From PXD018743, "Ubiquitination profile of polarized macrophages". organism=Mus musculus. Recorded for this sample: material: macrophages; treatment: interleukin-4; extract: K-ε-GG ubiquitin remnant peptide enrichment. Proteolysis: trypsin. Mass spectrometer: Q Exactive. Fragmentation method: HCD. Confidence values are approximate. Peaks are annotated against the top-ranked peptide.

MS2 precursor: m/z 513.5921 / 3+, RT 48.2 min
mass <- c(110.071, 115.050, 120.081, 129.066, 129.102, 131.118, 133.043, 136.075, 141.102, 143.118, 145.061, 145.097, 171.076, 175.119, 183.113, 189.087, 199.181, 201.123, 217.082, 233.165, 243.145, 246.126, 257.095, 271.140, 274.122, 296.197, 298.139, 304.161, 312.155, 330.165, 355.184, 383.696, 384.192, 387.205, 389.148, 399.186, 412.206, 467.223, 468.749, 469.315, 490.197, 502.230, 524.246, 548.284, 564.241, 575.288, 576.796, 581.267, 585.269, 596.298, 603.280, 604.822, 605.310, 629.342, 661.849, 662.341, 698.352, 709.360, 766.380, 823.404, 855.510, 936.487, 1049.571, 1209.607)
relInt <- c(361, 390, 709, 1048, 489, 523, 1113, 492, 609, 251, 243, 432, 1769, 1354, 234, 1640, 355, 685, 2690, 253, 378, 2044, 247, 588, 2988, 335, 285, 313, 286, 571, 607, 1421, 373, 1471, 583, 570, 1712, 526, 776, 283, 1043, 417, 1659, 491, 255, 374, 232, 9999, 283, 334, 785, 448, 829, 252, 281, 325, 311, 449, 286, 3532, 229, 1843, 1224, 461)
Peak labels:
175.119	y1 +R
304.161	y2 +E
467.223	y3 +Y
524.246	y4 +G
581.267	y5 +G
823.404	y6 +K[GG]
412.206	y6++
936.487	y7 +L
468.749	y7++
1049.571	y8 +L
1209.607	y9 +C[Carbamidomethyl]
605.310	y9++
661.849	y10++ +I
217.082	b2 +TD
330.165	b3 +I
490.197	b4 +C[Carbamidomethyl]
603.280	b5 +L
564.241	y5-NH3
596.298	y9-H2O++
312.155	b3-H2O
585.269	b5-H2O
698.352	b6-H2O
189.087	a2
575.288	a5
115.050	internal-GG
246.126	internal-IC[Carbamidomethyl]-CO
274.122	internal-IC[Carbamidomethyl]
387.205	internal-IC[Carbamidomethyl]L
389.148	internal-DIC[Carbamidomethyl]
469.315	internal-LLK[GG]
502.230	internal-DIC[Carbamidomethyl]L
629.342	internal-C[Carbamidomethyl]LLK[GG]
133.043	imm. C(cam)
136.075	imm. Y
Best candidate: TDIC[Carbamidomethyl]LLK[GG]GGYER
Estimated confidence: high
Mods: carbamidomethylation on C4 and a diglycine remnant of ubiquitin on K7
Formula: C65H107N19O22S
Matched intensity: 74%
Backbone bonds with an ion: 10 of 11
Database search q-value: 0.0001
From protein: Dual specificity protein phosphatase 4 (Dusp4, Q8BFV3)
Organism: Mus musculus
Precursor neutral mass: 1537.754 Da
Residues the ladder does not order: T1-D2